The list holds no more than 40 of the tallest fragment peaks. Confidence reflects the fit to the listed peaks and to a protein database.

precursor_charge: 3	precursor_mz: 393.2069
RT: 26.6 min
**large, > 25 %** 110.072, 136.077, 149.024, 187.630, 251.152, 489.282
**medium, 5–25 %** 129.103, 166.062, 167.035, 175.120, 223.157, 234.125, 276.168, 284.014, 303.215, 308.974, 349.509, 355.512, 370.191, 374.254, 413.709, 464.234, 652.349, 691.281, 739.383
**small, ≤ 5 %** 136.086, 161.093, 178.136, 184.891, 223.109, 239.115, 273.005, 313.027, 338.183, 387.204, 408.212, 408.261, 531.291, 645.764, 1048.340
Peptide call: LHTSSYDAKR, 0.99
Calculated mass: 1176.5887 Da
Precursor error: +8.6 ppm
Share of listed intensity explained: 58%
Bond coverage: 9 of 9
Protein match: Protein-arginine deiminase type-3 (PADI3, Q9ULW8)
Position in protein: 201-210
Protein's organism: Homo sapiens
Precursor neutral mass: 1176.599 Da
Fragment annotation: y3²⁺ at 187.630; Imm-Y at 136.077; y4 at 489.282; b2 at 251.152; Imm-H at 110.072; y3 at 374.254; y1 at 175.120; y9³⁺ at 355.512; y8²⁺ at 464.234; y6 at 739.383; y2 at 303.215; y5 at 652.349; y7²⁺ at 413.709; a2 at 223.157; y6²⁺ at 370.191; internal-HT at 239.115; precursor-H2O³⁺ at 387.204

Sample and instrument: The material is from Homo sapiens. Dissociation method: HCD.